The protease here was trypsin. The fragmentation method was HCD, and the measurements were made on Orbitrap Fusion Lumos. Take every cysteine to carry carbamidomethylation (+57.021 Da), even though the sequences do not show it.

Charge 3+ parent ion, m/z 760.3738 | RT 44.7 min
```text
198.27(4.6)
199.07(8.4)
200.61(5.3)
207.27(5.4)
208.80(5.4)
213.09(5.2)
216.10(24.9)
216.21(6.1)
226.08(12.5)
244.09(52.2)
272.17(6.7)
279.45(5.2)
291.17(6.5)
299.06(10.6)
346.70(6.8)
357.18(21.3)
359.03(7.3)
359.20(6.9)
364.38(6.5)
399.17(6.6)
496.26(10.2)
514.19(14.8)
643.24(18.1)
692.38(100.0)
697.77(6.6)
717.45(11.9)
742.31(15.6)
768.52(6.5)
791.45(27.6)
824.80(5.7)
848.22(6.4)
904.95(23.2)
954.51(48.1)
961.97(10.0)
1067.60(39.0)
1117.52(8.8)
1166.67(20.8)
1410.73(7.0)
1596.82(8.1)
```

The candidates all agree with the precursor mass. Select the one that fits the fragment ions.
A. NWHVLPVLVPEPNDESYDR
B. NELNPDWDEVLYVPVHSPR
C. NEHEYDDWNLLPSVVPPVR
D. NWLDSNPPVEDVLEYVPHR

NELNPDWDEVLYVPVHSPR, option B. How many b and y ions match? 0 for A, 15 for B, 1 for C and 0 for D.

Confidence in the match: very strong, 99%
Labelled peaks:
213.09,internal PD
216.10,a2
226.08,b2-H2O
244.09,b2
272.17,y2
346.70,y6++
357.18,b3
359.20,y3
399.17,internal PDW
496.26,y4
514.19,internal PDWD
643.24,internal PDWDE
692.38,y6
742.31,internal PDWDEV
791.45,y7
904.95,y15++
954.51,y8
961.97,y16++
1067.60,y9
1166.67,y10
1410.73,y12
1596.82,y13